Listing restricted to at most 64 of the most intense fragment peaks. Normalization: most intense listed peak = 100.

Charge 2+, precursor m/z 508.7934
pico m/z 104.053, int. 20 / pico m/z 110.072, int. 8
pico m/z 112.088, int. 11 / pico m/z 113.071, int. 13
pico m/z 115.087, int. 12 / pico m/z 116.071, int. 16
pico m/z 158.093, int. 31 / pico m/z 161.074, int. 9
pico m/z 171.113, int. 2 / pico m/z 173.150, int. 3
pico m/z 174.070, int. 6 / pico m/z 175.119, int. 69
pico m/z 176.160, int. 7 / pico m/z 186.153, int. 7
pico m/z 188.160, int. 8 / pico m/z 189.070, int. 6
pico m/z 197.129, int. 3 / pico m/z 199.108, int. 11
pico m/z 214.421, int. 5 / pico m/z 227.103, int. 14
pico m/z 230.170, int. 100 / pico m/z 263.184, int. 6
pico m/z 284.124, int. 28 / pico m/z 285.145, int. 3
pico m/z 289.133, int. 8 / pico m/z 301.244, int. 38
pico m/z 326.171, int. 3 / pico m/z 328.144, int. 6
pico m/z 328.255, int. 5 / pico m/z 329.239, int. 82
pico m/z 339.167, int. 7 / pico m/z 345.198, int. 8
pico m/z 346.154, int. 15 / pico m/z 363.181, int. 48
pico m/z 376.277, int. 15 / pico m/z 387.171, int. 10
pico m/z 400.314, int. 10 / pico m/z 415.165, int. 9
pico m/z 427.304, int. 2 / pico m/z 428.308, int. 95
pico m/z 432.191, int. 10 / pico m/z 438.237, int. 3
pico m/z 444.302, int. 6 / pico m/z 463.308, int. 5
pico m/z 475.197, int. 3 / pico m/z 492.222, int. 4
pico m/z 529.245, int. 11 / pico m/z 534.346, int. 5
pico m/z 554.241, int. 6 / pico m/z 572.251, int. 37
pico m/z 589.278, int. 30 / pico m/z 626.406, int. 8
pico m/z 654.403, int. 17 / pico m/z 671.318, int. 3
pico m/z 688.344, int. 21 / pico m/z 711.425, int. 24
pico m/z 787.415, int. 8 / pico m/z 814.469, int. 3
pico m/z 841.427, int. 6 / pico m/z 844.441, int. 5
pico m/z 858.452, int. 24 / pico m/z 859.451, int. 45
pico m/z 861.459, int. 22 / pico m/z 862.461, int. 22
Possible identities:
- [TMT6plex]-VVPEGMR (very strong)
Formula: C41[13C]4H78N11[15N]O12S; Calculated monoisotopic mass: 1015.5687 Da; Matched intensity: 70%; Backbone bonds with an ion: 6 of 6; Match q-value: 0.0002; Protein: Complement C3 (C3, P01027); Neutral mass: 1015.572 Da; Order taken from the database: none
Peaks accounted for: 104.053 [M immonium] | 112.088 [R-NH3 immonium] | 158.093 [y1-NH3] | 161.074 [internal GM-CO] | 175.119 [y1] | 189.070 [internal GM] | 197.129 [internal VP] | 199.108 [internal PE-CO] | 227.103 [internal PE] | 230.170 [tag ion] | 284.124 [internal PEG] | 289.133 [y2-NH3] | 301.244 [a1] | 326.171 [internal VPE] | 329.239 [b1] | 346.154 [y3-NH3] | 363.181 [y3] | 400.314 [a2] | 415.165 [internal PEGM] | 428.308 [b2] | 475.197 [y4-NH3] | 492.222 [y4] | 572.251 [y5-NH3] | 589.278 [y5] | 626.406 [a4] | 654.403 [b4] | 671.318 [y6-NH3] | 688.344 [y6] | 711.425 [b5]

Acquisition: organism=Mus musculus. The sample: material: skeletal muscle. Proteolysis: trypsin. The mass spectrometer used for acquisition was Q Exactive HF.